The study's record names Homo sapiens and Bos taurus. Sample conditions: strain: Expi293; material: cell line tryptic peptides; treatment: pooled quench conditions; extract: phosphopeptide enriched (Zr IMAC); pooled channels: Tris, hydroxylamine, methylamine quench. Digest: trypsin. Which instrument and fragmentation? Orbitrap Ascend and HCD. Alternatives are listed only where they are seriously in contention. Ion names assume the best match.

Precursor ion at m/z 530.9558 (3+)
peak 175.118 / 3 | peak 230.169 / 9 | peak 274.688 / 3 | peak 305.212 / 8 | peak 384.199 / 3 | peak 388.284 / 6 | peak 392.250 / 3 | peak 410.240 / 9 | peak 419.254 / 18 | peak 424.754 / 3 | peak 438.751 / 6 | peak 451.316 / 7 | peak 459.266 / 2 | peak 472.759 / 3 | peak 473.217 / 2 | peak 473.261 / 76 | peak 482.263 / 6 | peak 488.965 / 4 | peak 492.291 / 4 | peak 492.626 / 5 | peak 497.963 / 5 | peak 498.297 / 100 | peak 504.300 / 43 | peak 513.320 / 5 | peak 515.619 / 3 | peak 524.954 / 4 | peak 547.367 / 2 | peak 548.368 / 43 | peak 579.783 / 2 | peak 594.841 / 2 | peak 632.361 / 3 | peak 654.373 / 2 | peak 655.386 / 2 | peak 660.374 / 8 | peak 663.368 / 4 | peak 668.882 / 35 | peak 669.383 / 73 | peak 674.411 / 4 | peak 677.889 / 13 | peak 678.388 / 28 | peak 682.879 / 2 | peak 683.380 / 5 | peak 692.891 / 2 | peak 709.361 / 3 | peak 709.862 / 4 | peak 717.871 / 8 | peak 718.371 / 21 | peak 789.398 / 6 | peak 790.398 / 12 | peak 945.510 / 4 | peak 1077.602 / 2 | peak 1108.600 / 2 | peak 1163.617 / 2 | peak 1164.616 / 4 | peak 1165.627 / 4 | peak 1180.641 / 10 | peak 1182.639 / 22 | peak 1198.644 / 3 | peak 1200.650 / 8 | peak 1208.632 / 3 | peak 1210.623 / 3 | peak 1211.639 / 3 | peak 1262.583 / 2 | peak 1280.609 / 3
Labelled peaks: 274.69 y2 2+; 305.21 tag ion; 410.24 b4 2+; 419.25 b1; 438.75 b5 2+; 451.32 y1; 473.26 b6-H3PO4 2+; 498.30 prec-H3PO4 3+; 524.95 prec-H2O 3+; 548.37 y2; 663.37 b3; 674.41 y4-H3PO4; 945.51 b6-H3PO4
Candidate: (tmtpro)-NPFRGS(ph)PK(tmtpro)
Estimated confidence: 0.99
Mods: a TMTpro tag on the N-terminus, phosphorylation on S6 and a TMTpro tag on K8
Molecular formula: C56[13C]14H114N15[15N]4O20P
Monoisotopic mass: 1589.8576 Da
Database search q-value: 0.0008
Neutral mass: 1589.846 Da
Order not fixed by the main ion series: P2-F3